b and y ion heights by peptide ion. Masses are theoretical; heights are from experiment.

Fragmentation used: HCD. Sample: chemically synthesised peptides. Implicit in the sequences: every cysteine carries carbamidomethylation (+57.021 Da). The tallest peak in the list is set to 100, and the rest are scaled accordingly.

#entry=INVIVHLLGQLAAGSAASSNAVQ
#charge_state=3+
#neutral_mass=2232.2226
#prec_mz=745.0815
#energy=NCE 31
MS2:
147.076 = 100 [y1],
228.134 = 14 [b2],
246.145 = 16 [y2],
327.203 = 9 [b3],
440.287 = 3 [b4],
544.335 = 11 [b10++],
600.877 = 6 [b11++],
671.914 = 5 [b13++],
676.414 = 9 [b6],
789.498 = 17 [b7],
814.978 = 4 [b17++],
902.582 = 21 [b8],
959.604 = 8 [b9],
1087.662 = 20 [b10],
1200.746 = 17 [b11],
1271.783 = 24 [b12],
1342.821 = 17 [b13]

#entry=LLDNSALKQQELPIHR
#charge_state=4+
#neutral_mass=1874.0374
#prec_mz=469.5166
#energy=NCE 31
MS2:
156.593 = 1 [y2++],
175.119 = 10 [y1],
227.175 = 8 [b2],
261.661 = 24 [y4++],
312.178 = 11 [y2],
318.203 = 3 [y5++],
342.202 = 2 [b3],
425.262 = 9 [y3],
456.245 = 1 [b4],
473.940 = 1 [y12+++],
492.280 = 1 [b9++],
510.783 = 1 [y8++],
511.955 = 1 [y13+++],
522.315 = 100 [y4],
543.277 = 3 [b5],
550.297 = 1 [y14+++],
556.309 = 2 [b10++],
574.830 = 8 [y9++],
587.992 = 1 [y15+++],
614.314 = 2 [b6],
620.830 = 1 [b11++],
631.372 = 7 [y10++],
635.399 = 11 [y5],
666.891 = 7 [y11++],
677.372 = 1 [b12++],
710.407 = 10 [y12++],
727.398 = 1 [b7],
764.441 = 6 [y6],
767.428 = 7 [y13++],
824.942 = 6 [y14++],
855.493 = 1 [b8],
892.500 = 5 [y7],
983.552 = 1 [b9],
1020.559 = 5 [y8],
1148.653 = 1 [y9],
1240.653 = 1 [b11],
1261.738 = 1 [y10]

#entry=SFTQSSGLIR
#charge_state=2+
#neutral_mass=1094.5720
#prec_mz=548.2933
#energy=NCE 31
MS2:
175.119 = 12 [y1],
235.108 = 34 [b2],
273.174 = 1 [y5++],
288.203 = 7 [y2],
336.155 = 8 [b3],
380.719 = 3 [y7++],
401.287 = 2 [y3],
431.243 = 8 [y8++],
458.309 = 13 [y4],
464.214 = 1 [b4],
504.777 = 1 [y9++],
545.341 = 31 [y5],
551.246 = 1 [b5],
632.373 = 100 [y6],
760.431 = 50 [y7],
861.479 = 81 [y8]

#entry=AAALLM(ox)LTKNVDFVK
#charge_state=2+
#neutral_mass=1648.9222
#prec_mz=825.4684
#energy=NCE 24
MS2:
147.113 = 80 [y1],
214.119 = 59 [b3],
246.181 = 43 [y2],
327.203 = 59 [b4],
393.250 = 90 [y3],
440.287 = 38 [b5],
508.277 = 26 [y4],
532.311 = 13 [y9++],
571.834 = 17 [b11++],
587.322 = 40 [b6],
605.829 = 15 [y10++],
607.345 = 15 [y5],
629.347 = 100 [b12++],
662.371 = 67 [y11++],
700.406 = 24 [b7],
702.881 = 45 [b13++],
718.913 = 53 [y12++],
721.388 = 47 [y6],
752.416 = 19 [b14++],
754.431 = 62 [y13++],
801.454 = 27 [b8],
849.483 = 38 [y7],
950.531 = 89 [y8],
1063.615 = 42 [y9],
1142.660 = 20 [b11],
1210.650 = 56 [y10],
1257.687 = 98 [b12],
1323.734 = 42 [y11],
1404.755 = 52 [b13],
1503.824 = 47 [b14]

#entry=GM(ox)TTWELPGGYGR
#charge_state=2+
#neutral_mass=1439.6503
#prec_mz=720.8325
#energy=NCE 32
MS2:
175.119 = 2 [y1],
205.064 = 14 [b2],
232.140 = 3 [y2],
303.653 = 1 [y6++],
306.112 = 6 [b3],
395.204 = 2 [y3],
407.159 = 2 [b4],
452.225 = 2 [y4],
509.247 = 6 [y5],
517.756 = 1 [y9++],
593.239 = 1 [b5],
606.299 = 100 [y6],
692.322 = 1 [y12++],
719.383 = 31 [y7],
722.281 = 1 [b6],
835.365 = 1 [b7],
848.426 = 35 [y8],
1034.505 = 34 [y9],
1135.553 = 12 [y10],
1236.601 = 10 [y11]

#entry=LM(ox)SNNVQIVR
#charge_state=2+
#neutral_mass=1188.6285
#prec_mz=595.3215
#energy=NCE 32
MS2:
175.119 = 11 [y1],
261.127 = 11 [b2],
274.187 = 9 [y2],
348.159 = 2 [b3],
387.271 = 10 [y3],
462.202 = 1 [b4],
515.330 = 21 [y4],
538.779 = 2 [y9++],
576.245 = 1 [b5],
614.398 = 12 [y5],
675.313 = 1 [b6],
728.441 = 13 [y6],
803.372 = 1 [b7],
842.484 = 15 [y7],
929.516 = 100 [y8],
1076.552 = 3 [y9]

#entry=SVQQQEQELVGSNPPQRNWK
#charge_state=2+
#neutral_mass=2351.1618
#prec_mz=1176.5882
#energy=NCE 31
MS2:
187.108 = 5 [b2],
315.166 = 7 [b3],
333.192 = 5 [y2],
443.225 = 6 [b4],
447.235 = 7 [y3],
571.283 = 10 [b5],
603.336 = 4 [y4],
700.326 = 16 [b6],
828.448 = 16 [y6],
891.450 = 6 [y15++],
925.500 = 100 [y7],
955.479 = 4 [y16++],
957.427 = 14 [b8],
1010.496 = 5 [b18++],
1019.509 = 8 [y17++],
1039.543 = 16 [y8],
1070.511 = 11 [b9],
1083.538 = 16 [y18++],
1126.575 = 11 [y9],
1169.580 = 11 [b10],
1183.597 = 67 [y10],
1282.665 = 23 [y11],
1395.749 = 13 [y12],
1524.792 = 10 [y13],
1652.850 = 9 [y14]

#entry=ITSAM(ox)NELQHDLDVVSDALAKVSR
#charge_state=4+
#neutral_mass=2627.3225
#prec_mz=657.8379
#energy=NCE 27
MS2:
175.119 = 1 [y1],
215.139 = 31 [b2],
361.219 = 3 [y3],
372.740 = 6 [y7++],
473.769 = 3 [y9++],
489.314 = 3 [y4],
523.304 = 5 [y10++],
542.293 = 3 [y15+++],
560.352 = 8 [y5],
571.269 = 2 [b10++],
572.838 = 4 [y11++],
622.674 = 3 [y17+++],
628.782 = 2 [b11++],
673.436 = 2 [y6],
685.324 = 3 [b12++],
686.893 = 3 [y13++],
703.703 = 7 [y19+++],
744.407 = 4 [y14++],
752.714 = 17 [y20+++],
776.393 = 17 [y21+++],
805.404 = 100 [y22+++],
812.936 = 6 [y15++],
818.744 = 3 [b23+++],
839.087 = 44 [y23+++],
859.500 = 3 [y8],
876.966 = 2 [y16++],
933.508 = 3 [y17++],
946.532 = 8 [y9],
1045.600 = 2 [y10],
1055.050 = 3 [y19++]

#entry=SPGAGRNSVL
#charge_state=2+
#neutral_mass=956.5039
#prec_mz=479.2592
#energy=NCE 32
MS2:
132.102 = 17 [y1],
185.092 = 17 [b2],
231.170 = 2 [y2],
242.114 = 12 [b3],
313.151 = 3 [b4],
320.662 = 13 [b7++],
364.178 = 16 [b8++],
413.712 = 6 [b9++],
435.743 = 54 [y9++],
526.273 = 1 [b6],
588.346 = 2 [y5],
640.316 = 6 [b7],
645.368 = 25 [y6],
716.405 = 20 [y7],
727.348 = 16 [b8],
773.426 = 100 [y8],
826.417 = 10 [b9],
870.479 = 6 [y9]

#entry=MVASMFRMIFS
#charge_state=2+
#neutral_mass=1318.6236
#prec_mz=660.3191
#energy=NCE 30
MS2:
106.050 = 3 [y1],
231.116 = 55 [b2],
253.118 = 29 [y2],
302.153 = 14 [b3],
389.185 = 5 [b4],
412.201 = 9 [b7++],
477.722 = 5 [b8++],
534.264 = 1 [b9++],
653.344 = 5 [y5],
800.412 = 20 [y6],
823.395 = 8 [b7],
931.453 = 15 [y7],
954.436 = 18 [b8],
1018.485 = 34 [y8],
1067.520 = 28 [b9],
1089.522 = 100 [y9],
1188.590 = 9 [y10],
1214.588 = 2 [b10]

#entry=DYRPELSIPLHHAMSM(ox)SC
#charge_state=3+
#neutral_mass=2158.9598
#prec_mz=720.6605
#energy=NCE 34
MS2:
179.048 = 100 [y1],
266.081 = 52 [y2],
279.098 = 2 [b2],
331.151 = 1 [b5++],
387.693 = 3 [b6++],
413.116 = 2 [y3],
431.209 = 5 [b7++],
435.199 = 8 [b3],
487.751 = 1 [b8++],
500.148 = 2 [y4],
532.251 = 1 [b4],
593.744 = 2 [y10++],
661.349 = 8 [b11++],
729.878 = 13 [b12++],
765.397 = 18 [b13++],
774.378 = 9 [b6],
830.917 = 5 [b14++],
861.410 = 19 [b7],
874.433 = 4 [b15++],
947.951 = 1 [b16++],
974.494 = 14 [b8],
991.467 = 1 [b17++],
1184.631 = 6 [b10],
1186.480 = 2 [y10],
1321.690 = 5 [b11]

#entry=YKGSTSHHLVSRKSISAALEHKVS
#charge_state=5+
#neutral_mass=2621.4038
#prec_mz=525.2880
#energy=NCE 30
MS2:
106.050 = 69 [y1],
205.118 = 17 [y2],
235.640 = 43 [y4++],
292.166 = 82 [b2],
300.161 = 18 [y5++],
333.213 = 43 [y3],
356.703 = 46 [y6++],
381.182 = 16 [b7++],
392.222 = 20 [y7++],
449.712 = 34 [b8++],
470.272 = 100 [y4],
471.256 = 65 [y9++],
504.955 = 9 [y14+++],
537.977 = 23 [y15+++],
571.314 = 9 [y11++],
575.672 = 40 [y16+++],
599.304 = 93 [b11++],
599.315 = 93 [y5],
613.999 = 31 [b17+++],
621.358 = 83 [y17+++],
637.678 = 69 [b18+++],
667.045 = 12 [y18+++],
675.373 = 33 [b19+++],
712.399 = 35 [y6],
761.358 = 23 [b7],
956.013 = 9 [b18++]

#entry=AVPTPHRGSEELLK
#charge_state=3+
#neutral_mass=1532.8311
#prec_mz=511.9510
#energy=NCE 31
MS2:
147.113 = 11 [y1],
171.113 = 30 [b2],
260.197 = 7 [y2],
373.281 = 3 [y3],
466.264 = 1 [y8++],
466.266 = 1 [b5],
502.324 = 3 [y4],
534.793 = 3 [y9++],
583.320 = 100 [y10++],
633.844 = 19 [y11++],
682.370 = 75 [y12++],
775.420 = 2 [y7],
1165.632 = 3 [y10]